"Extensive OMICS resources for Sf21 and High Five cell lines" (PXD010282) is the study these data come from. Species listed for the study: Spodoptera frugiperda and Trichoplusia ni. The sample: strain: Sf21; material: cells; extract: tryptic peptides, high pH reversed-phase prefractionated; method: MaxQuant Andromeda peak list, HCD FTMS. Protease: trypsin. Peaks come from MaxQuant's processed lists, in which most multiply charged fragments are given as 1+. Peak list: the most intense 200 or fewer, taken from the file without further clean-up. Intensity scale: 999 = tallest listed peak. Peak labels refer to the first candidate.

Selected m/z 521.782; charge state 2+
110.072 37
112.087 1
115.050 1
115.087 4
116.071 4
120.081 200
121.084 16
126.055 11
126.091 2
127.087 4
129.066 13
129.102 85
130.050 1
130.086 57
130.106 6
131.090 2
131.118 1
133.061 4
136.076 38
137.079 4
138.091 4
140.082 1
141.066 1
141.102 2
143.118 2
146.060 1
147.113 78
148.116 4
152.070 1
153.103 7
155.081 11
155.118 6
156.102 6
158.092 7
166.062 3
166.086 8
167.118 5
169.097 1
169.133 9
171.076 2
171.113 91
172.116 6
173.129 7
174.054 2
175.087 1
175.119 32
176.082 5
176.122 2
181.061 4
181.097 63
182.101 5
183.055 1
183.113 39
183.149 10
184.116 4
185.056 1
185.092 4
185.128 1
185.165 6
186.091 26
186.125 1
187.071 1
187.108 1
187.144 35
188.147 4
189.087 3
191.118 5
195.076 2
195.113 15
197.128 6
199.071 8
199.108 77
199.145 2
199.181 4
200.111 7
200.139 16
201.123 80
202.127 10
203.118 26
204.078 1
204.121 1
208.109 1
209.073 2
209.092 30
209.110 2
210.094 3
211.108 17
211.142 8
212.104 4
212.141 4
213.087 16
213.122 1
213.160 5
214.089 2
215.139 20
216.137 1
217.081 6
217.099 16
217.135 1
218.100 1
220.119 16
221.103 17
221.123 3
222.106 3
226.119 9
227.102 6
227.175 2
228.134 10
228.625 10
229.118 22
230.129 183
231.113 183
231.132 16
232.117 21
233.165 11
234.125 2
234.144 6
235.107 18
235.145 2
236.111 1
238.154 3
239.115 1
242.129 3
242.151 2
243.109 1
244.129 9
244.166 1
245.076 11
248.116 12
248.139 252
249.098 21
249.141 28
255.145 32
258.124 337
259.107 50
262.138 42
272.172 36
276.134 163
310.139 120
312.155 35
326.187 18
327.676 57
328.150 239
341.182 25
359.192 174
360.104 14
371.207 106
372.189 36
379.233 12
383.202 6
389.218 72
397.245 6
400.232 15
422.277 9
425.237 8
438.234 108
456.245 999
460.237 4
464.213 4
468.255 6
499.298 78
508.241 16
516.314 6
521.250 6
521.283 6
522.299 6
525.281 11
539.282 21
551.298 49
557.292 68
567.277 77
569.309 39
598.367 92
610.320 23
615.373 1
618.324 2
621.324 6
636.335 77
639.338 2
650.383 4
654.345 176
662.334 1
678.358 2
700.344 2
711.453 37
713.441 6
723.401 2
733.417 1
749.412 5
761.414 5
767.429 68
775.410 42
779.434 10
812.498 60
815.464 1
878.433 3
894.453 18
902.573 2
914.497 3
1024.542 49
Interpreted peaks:
147.113 → y1 +K
262.138 → y2 +D
359.192 → y3 +P
456.245 → y4 +P
228.625 → y4 2+
557.292 → y5 +T
654.345 → y6 +P
327.676 → y6 2+
767.429 → y7 +I
914.497 → y8 +F
276.134 → b2 +QF
389.218 → b3 +I
129.102 → y1-H2O
130.086 → y1-NH3
244.129 → y2-H2O
341.182 → y3-H2O
438.234 → y4-H2O
539.282 → y5-H2O
636.335 → y6-H2O
749.412 → y7-H2O
258.124 → b2-H2O
259.107 → b2-NH3
371.207 → b3-H2O
372.189 → b3-NH3
468.255 → b4-H2O
569.309 → b5-H2O
878.433 → b8-H2O
248.139 → a2
167.118 → internal PP-CO
171.113 → internal PT-CO
181.097 → internal PT-H2O
183.149 → internal IP-CO
185.092 → internal PD-CO
195.113 → internal PP
199.108 → internal PT
211.142 → internal IP
213.087 → internal PD
310.139 → internal PPD
508.241 → internal PTPPD
120.081 → immonium F
121.084 → immonium F iso1
130.106 → y1-H2O iso1
131.090 → y1-NH3 iso1
148.116 → y1 iso1
172.116 → internal PT-CO iso1
182.101 → internal PT-H2O iso1
200.111 → internal PT iso1
214.089 → internal PD iso1
249.141 → a2 iso1
First choice: QFIPTPPDK
Match confidence: 99%
Modifications: none
Molecular formula: C49H75N11O14
Theoretical neutral mass: 1041.5495 Da
Bond coverage: 8 of 8
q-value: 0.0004
Protein match: Cytochrome c oxidase assembly protein COX19 (LOC118269442, A0A2H1V0J8)
Taxon: Spodoptera frugiperda
Precursor neutral mass: 1041.549 Da
Order not fixed by the main ion series: none